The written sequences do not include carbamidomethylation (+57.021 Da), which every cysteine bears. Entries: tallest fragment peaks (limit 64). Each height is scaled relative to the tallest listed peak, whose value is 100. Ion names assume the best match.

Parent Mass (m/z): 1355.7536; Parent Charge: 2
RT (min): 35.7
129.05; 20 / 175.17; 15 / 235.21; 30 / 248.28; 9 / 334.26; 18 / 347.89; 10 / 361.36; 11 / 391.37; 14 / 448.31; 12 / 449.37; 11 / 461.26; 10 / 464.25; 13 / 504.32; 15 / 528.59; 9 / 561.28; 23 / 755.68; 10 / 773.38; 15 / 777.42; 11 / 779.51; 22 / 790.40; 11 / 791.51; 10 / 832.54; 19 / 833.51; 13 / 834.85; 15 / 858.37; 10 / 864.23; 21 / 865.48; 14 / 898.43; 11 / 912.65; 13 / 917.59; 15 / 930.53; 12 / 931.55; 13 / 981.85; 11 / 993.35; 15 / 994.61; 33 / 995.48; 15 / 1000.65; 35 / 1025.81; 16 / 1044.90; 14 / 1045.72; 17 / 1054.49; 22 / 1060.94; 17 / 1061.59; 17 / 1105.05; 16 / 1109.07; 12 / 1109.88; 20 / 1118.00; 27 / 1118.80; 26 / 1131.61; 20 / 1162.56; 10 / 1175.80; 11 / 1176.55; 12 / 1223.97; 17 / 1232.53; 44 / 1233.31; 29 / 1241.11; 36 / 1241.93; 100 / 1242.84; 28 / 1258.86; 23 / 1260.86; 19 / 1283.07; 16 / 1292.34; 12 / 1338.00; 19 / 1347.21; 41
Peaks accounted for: 248.28 is y2 +TK, 361.36 is y3 +I, 1241.93 is y12, 1241.11 is y24++, 464.25 is b4, 790.40 is b7 +VNI, 1061.59 is b10 +GTI, 930.53 is b9-H2O, 931.55 is b9-NH3, 1232.53 is b24++ or y24-H2O++, 1347.21 is prec-H2O++, 1242.84 is y12 M+1
Proposed sequence: TKPHVNIGTIGHVDHGKTTLTAAITK (strong, 90%)
PTMs: none
Calculated mass: 2709.4926 Da
Precursor mass error: +0.0 ppm
Share of listed intensity explained: 28%
Cleavages seen: 7 of 25
From protein: Elongation factor Tu (tuf, A0QS98)

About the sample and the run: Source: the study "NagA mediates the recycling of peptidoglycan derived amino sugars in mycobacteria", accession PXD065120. Sample organism: Mycolicibacterium smegmatis. Experimental condition: material: whole cells; medium: Middlebrook 7H9; time: mid-exponential phase (OD600 0.8); genotype: wild type. Digestion protease: trypsin. MS instrument: Orbitrap Fusion. Fragment m/z values are accurate only to about 0.5.